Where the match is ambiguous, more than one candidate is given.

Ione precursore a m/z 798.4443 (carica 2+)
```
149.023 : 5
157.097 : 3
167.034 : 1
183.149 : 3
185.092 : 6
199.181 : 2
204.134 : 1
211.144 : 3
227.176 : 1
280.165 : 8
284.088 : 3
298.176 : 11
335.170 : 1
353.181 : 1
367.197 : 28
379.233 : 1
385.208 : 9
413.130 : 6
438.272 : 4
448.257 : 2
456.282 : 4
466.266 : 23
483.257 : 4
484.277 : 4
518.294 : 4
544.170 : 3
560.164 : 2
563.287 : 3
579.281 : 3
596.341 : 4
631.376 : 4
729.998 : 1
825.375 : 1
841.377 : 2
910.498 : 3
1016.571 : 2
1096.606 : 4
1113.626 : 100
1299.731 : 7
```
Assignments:
m/z 1113.626: y9+
m/z 185.092: b2+ +SP
m/z 298.176: b3+ +L
m/z 483.257: b5+ +GQ
m/z 1096.606: y9-NH3+
m/z 280.165: b3-H2O+
m/z 157.097: a2+
m/z 183.149: int. PL-CO
m/z 211.144: int. PL
ID: SPLGQYKLTFDKAK
Match probability: 0.60
Measured neutral mass: 1594.874 Da

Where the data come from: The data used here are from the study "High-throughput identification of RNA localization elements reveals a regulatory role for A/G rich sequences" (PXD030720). Organism(s): Mus musculus. Experimental condition: material: RNA pull-down eluate from differentiated neuronal cell lysate; extract: desthiobiotinylated RNA affinity purification. The digestion used trypsin. Instrument of acquisition: Q Exactive HF. Processing: isotope clusters collapsed and converted to charge 1; other peaks left as measured.